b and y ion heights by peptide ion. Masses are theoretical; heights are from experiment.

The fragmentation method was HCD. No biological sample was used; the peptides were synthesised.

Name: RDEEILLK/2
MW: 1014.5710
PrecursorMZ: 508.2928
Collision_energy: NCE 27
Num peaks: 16
147.113 523 y1
260.197 385 y2
272.135 28 b2
322.156 25 b5++
373.281 97 y3
378.698 67 b6++
401.178 22 b3
435.240 32 b7++
486.365 92 y4
530.221 192 b4
615.408 23 y5
643.305 478 b5
744.450 21 y6
756.389 999 b6
859.477 21 y7
869.473 764 b7

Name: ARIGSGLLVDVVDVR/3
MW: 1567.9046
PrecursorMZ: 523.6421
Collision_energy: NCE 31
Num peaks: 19
175.119 115 y1
274.187 335 y2
294.179 30 y5++
328.198 127 b7++
384.740 98 b8++
389.214 193 y3
401.227 16 y7++
434.274 31 b9++
488.283 439 y4
491.788 49 b10++
542.305 149 b6
587.351 348 y5
655.389 787 b7
702.378 999 y6
768.473 783 b8
801.446 371 y7
867.541 56 b9
914.531 46 y8
982.568 170 b10

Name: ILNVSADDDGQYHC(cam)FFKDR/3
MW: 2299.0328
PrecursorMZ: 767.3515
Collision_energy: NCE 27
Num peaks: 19
175.119 120 y1
227.175 152 b2
341.218 265 b3
440.287 69 b4
679.309 192 y10++
712.378 54 y5
736.822 131 y11++
794.336 266 y12++
794.838 126 b14++
851.849 244 y13++
872.408 61 y6
887.368 290 y14++
930.884 999 y15++
980.418 205 y16++
1009.467 118 y7
1037.440 564 y17++
1093.982 94 y18++
1172.531 72 y8
1357.611 55 y10

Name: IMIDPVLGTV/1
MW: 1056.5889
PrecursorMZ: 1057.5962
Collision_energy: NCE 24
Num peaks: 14
245.132 36 b2
358.216 18 b3
389.239 36 y4
473.243 134 b4
488.308 5 y5
570.296 79 b5
585.361 848 y6
669.364 782 b6
700.388 251 y7
782.448 999 b7
813.472 84 y8
839.470 379 b8
940.517 435 b9
944.512 12 y9

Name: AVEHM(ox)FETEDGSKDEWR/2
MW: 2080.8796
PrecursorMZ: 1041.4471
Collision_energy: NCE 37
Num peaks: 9
175.119 337 y1
361.198 357 y2
437.214 536 b4
490.241 488 y3
877.416 999 y7
1121.486 382 y9
1222.533 350 y10
1351.576 358 y11
1498.645 660 y12

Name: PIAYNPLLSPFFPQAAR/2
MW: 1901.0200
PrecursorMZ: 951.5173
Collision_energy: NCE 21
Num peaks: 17
282.181 225 b3
445.245 185 b4
445.252 185 y4
542.305 177 y5
559.287 519 b5
672.377 105 y12++
769.424 190 b7
882.508 526 b8
933.494 999 y8
969.540 569 b9
1020.526 903 y9
1133.610 267 y10
1343.747 891 y12
1360.730 170 b12
1457.783 196 b13
1457.790 196 y13
1620.853 124 y14

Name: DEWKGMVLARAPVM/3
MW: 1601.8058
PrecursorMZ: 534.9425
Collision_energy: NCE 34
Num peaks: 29
150.058 999 y1
245.077 153 b2
249.127 28 y2
308.640 2 b5++
346.180 39 y3
374.160 12 b6++
379.223 13 y7++
417.217 21 y4
423.694 6 b7++
431.156 80 b3
559.251 18 b4
573.318 62 y5
586.836 22 y11++
593.805 154 b10++
616.273 58 b5
629.324 448 b11++
644.355 363 y6
677.850 96 b12++
679.875 19 y12++
727.385 113 b13++
747.313 148 b6
757.439 245 y7
846.381 82 b7
856.507 34 y8
959.466 5 b8
987.548 4 y9
1030.503 3 b9
1044.569 31 y10
1186.604 3 b10

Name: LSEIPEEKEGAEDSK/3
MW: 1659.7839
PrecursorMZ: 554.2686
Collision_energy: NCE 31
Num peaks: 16
147.113 161 y1
201.123 101 b2
234.145 155 y2
330.166 127 b3
349.172 51 y3
478.214 21 y4
496.730 17 y9++
606.273 66 y6
609.778 999 y11++
666.320 133 y12++
730.841 104 y13++
735.316 57 y7
774.357 203 y14++
863.411 63 y8
992.453 63 y9
1218.548 144 y11

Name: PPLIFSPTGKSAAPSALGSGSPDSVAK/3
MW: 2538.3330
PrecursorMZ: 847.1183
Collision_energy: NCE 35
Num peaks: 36
147.113 183 y1
159.113 24 y3++
195.113 98 b2
218.150 349 y2
308.197 444 b3
317.218 83 y3
404.250 316 y4
421.281 528 b4
519.277 46 y5
563.319 132 b11++
568.349 262 b5
598.837 129 b12++
616.330 648 y6
634.356 73 b13++
636.825 145 y14++
655.381 400 b6
703.362 129 y7
726.398 58 b15++
760.384 256 y8
761.917 71 b16++
818.459 43 b17++
847.416 999 y9
853.482 127 b8
904.437 906 y10
910.503 138 b9
962.512 39 b21++
986.503 52 y22++
1017.521 304 y11
1038.598 90 b10
1088.558 180 y12
1125.630 39 b11
1175.590 151 y13
1196.667 91 b12
1267.704 206 b13
1272.643 525 y14
1343.680 83 y15

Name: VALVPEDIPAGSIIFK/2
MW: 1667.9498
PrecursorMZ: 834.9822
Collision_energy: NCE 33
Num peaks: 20
147.113 29 y1
171.113 398 b2
284.197 999 b3
294.181 55 y2
383.265 85 b4
407.265 36 y3
416.750 8 y8++
520.349 13 y4
607.381 17 y5
643.853 110 y12++
664.403 39 y6
693.387 19 y13++
735.440 22 y7
832.493 490 y8
945.577 78 y9
1060.604 52 y10
1062.583 10 b11
1189.646 39 y11
1286.699 558 y12
1385.767 15 y13

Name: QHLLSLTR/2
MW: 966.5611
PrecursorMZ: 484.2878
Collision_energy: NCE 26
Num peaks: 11
175.119 63 y1
266.125 139 b2
276.167 67 y2
379.209 92 b3
389.251 90 y3
420.259 268 y7++
476.283 999 y4
492.293 5 b4
589.367 690 y5
702.451 911 y6
839.510 20 y7

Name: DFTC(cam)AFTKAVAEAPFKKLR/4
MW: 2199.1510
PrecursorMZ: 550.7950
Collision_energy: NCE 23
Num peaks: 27
263.103 135 b2
353.882 3 y9+++
364.150 21 b3
386.905 6 y10+++
394.761 5 y6++
430.279 37 y7++
453.282 12 y12+++
486.218 12 b8++
486.965 13 y13+++
494.801 12 y8++
521.737 14 b9++
530.319 84 y9++
535.987 27 y14+++
559.666 40 y15+++
571.271 8 b10++
579.853 42 y10++
595.218 5 b5
613.010 195 y16+++
615.372 28 y11++
646.693 999 y17+++
695.715 4 y18+++
742.286 3 b6
788.514 4 y6
803.477 4 y14++
838.996 8 y15++
843.334 3 b7
1042.466 8 b9

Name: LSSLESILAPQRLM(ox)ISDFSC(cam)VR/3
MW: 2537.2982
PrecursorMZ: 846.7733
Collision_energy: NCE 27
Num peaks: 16
175.119 188 y1
201.123 217 b2
288.155 97 b3
401.239 53 b4
530.282 95 b5
617.314 93 b6
668.318 185 y5
730.398 105 b7
812.900 999 y13++
848.419 837 y14++
904.961 770 y15++
961.503 250 y16++
1005.019 340 y17++
1069.540 216 y18++
1133.066 64 b20++
1169.598 81 y20++